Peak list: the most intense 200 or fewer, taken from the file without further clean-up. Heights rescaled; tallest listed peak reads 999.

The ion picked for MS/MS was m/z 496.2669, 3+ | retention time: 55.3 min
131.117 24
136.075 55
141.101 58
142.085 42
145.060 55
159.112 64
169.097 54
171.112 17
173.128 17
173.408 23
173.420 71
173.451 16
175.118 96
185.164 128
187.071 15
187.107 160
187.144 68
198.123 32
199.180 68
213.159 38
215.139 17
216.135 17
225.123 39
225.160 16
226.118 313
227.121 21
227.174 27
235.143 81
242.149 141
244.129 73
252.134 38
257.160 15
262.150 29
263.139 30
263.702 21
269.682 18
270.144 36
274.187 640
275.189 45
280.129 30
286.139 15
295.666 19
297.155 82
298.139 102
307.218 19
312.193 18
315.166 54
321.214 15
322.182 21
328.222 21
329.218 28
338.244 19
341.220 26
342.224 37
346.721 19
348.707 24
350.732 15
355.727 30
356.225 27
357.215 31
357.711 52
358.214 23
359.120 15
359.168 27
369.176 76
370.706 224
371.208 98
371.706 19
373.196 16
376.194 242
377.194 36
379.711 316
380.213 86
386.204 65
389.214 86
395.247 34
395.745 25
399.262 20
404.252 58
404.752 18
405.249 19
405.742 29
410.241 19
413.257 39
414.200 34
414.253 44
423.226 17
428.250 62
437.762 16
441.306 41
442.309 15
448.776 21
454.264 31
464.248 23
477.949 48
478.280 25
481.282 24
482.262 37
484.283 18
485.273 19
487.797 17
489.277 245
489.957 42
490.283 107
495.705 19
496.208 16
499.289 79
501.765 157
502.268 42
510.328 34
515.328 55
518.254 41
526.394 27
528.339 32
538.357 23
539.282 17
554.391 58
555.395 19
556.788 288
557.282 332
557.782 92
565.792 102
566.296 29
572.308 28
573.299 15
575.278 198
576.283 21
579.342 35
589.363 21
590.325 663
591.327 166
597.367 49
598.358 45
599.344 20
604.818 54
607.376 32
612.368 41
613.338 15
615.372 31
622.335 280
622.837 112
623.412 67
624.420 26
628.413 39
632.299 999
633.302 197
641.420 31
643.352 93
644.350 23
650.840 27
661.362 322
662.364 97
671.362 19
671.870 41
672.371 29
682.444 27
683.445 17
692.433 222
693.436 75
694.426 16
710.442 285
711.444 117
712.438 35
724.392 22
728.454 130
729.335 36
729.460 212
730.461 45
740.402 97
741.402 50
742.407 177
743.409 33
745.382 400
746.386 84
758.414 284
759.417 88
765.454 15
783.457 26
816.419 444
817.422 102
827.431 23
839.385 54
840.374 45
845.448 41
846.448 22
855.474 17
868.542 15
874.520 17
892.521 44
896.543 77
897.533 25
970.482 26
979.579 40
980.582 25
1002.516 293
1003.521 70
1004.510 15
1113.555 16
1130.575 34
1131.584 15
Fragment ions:
175.118,y1
274.187,y2
389.214,y3
518.254,y4
575.278,y5
632.299,y6
745.382,y7
373.196,y7^2+
816.419,y8
1002.516,y9
501.765,y9^2+
1130.575,y10
565.792,y10^2+
622.335,y11^2+
671.870,y12^2+
145.060,b2
244.129,b3
357.215,b4
485.273,b5
742.407,b7
428.250,b8^2+
257.160,y2-NH3
1113.555,y10-NH3
556.788,y10-H2O^2+
557.282,y10-NH3^2+
226.118,b3-H2O
724.392,b7-H2O
216.135,a3
329.218,a4
159.112,internal-SV-CO
169.097,internal-SV-H2O
171.112,internal-LG
185.164,internal-VI-CO
187.071,internal-GE
187.107,internal-SV
213.159,internal-VI
242.149,internal-IQ
315.166,internal-QK[Carboxymethyl]
341.220,internal-VIQ
359.120,internal-GGED
386.204,internal-QK[Carboxymethyl]A
499.289,internal-IQK[Carboxymethyl]A
227.121,b3-H2O M+1
275.189,y2 M+1
502.268,y9^2+ M+1
557.782,y10-NH3^2+ M+1
566.296,y10^2+ M+1
576.283,y5 M+1
622.837,y11^2+ M+1
633.302,y6 M+1
672.371,y12^2+ M+1
743.409,b7 M+1
746.386,y7 M+1
817.422,y8 M+1
1003.521,y9 M+1
1131.584,y10 M+1
Match: GSVIQK[Carboxymethyl]ALGGEDVR
Chance of being right: 75%
Measured neutral mass: 1485.779 Da

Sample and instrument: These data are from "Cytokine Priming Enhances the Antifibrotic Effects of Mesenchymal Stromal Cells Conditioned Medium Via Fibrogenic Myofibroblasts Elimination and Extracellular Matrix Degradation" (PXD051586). Species of origin: Homo sapiens. Experimental condition: strain: adipose-derived mesenchymal stromal cells; material: conditioned medium; treatment: none (resting); extract: proteins retained on 3 kDa filter. Proteins were proteolysed with trypsin. The peptides were measured on Orbitrap Fusion.